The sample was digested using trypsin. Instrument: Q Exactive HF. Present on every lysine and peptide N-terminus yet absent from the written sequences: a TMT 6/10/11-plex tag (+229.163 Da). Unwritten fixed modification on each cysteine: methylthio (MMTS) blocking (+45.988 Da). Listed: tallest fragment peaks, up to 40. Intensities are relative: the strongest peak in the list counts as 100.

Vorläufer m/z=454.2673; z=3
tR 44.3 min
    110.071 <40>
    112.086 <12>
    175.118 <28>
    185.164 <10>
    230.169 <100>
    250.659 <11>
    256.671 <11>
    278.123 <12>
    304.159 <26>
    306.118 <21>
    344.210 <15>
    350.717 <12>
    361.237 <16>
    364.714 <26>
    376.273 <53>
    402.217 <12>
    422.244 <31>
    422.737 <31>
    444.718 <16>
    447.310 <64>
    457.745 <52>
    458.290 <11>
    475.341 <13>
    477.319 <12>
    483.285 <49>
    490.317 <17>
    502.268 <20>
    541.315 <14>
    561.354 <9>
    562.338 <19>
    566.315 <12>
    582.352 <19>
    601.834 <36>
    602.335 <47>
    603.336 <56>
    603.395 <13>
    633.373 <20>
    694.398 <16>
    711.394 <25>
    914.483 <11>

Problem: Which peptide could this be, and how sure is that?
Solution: NRVEADAK, probability 99%

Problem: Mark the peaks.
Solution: {"376.273": "y1 +K", "447.310": "y2 +A", "562.338": "y3 +D", "633.373": "y4 +A", "344.210": "b1 +N", "250.659": "b2(2+) +R", "364.714": "b4(2+) +VE", "914.483": "b6 +AD", "457.745": "b6(2+)", "483.285": "b2-17", "582.352": "b3-17", "711.394": "b4-17", "112.086": "imm. R-17", "230.169": "intact tag"}

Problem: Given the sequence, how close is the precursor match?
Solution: From the calculated m/z, 454.2698, an error of -5.5 ppm follows.

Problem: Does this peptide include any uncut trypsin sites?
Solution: Total missed: 1 (after R2).

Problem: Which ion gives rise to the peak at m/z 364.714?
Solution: The identity of the m/z 364.714 peak is b4(2+): the first 4 residues (NRVE), charge 2+.